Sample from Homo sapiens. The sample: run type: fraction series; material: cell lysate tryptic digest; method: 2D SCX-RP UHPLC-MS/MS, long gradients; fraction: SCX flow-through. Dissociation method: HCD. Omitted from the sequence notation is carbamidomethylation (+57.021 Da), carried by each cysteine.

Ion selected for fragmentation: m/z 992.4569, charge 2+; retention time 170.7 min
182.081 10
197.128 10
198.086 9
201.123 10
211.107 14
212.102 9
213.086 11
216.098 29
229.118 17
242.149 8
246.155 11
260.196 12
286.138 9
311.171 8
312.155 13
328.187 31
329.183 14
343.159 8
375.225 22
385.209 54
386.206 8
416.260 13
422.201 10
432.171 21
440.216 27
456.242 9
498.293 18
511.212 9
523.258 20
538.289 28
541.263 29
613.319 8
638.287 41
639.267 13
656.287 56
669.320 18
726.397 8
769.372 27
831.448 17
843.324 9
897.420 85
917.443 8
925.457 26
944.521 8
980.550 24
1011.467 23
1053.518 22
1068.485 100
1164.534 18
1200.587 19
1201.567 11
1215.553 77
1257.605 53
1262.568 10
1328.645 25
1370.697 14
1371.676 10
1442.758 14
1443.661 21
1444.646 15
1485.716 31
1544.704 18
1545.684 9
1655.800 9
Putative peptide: (-17.03)-QISQTDLFGNPMMYDLK - high, 90%
PTMs: cyclisation to pyroglutamate on the N-terminus
Elemental formula: C88H134N20O28S2
Calculated monoisotopic mass: 1982.9118 Da
Error: -6.3 ppm
Source protein: Ubiquitin-protein ligase E3A (UBE3A, Q05086)
Protein positions: 681-697
Species: Homo sapiens
Measured neutral mass: 1982.899 Da
Order not fixed by the main ion series: Q1-S3, P11-M12, L16-K17
Ions assigned: 1068.485 y9 | 897.420 y7 | 1215.553 y10 | 656.287 b6 | 638.287 b6-18 | 216.098 int(SQ) | 541.263 b5 | 538.289 y4 | 440.216 b4 | 769.372 b7 | 1328.645 y11 | 1011.467 y8 | 375.225 y3 | 432.171 int(SQTD) | 1443.661 y12 | 523.258 b5-18 | 1544.704 y13 | 669.320 y5 | 229.118 int(DL) | 329.183 int(ISQ) | 312.155 b3 | 639.267 b6-17 | 260.196 y2 | 197.128 a2 | 422.201 b4-18 | 201.123 int(IS) | 212.102 int(NP) | 198.086 int(SQ-18) | 311.171 int(ISQ-18)